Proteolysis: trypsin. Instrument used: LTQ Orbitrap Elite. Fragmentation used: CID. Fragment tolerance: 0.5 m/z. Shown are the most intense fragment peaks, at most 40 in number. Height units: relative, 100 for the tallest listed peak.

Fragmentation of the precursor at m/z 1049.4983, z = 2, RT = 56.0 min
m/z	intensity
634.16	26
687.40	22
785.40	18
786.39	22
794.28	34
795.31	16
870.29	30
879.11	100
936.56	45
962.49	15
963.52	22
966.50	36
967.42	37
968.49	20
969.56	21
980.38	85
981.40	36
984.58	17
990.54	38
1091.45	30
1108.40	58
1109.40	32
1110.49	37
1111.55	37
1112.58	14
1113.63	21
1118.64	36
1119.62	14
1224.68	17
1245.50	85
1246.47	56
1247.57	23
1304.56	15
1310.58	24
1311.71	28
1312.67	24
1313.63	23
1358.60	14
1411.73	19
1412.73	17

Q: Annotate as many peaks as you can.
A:
- y(6), 634.16
- y(7) +C[+57.0215], 794.28
- y(8) +W, 980.38
- y(9) +Q, 1108.40
- y(10) +H, 1245.50
- y(11) +I, 1358.60
- y(15)²⁺, 879.11
- y(16)²⁺ +D, 936.56
- b(9), 990.54
- b(10) +Q, 1118.64
- b(11) +W, 1304.56
- y(9)-NH3, 1091.45
- y(7)+i, 795.31
- y(8)+i, 981.40
- y(9)+i, 1109.40
- b(10)+i, 1119.62
- y(10)+i, 1246.47

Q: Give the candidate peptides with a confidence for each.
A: {"ILDLGNNIHQWC[+57.0215]GSNSNR": "very high, 99%"}

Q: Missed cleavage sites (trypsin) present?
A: No missed cleavages.

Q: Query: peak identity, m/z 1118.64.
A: The peak at m/z 1118.64 is assigned to b(10), which represents the first 10 residues (ILDLGNNIHQ), charge 1+.

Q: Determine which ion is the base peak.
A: At m/z 879.11 the ion is y(15)²⁺, which denotes the last 15 residues (LGNNIHQWCGSNSNR), charge 2+.

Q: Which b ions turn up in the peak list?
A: b9, b10 and b11.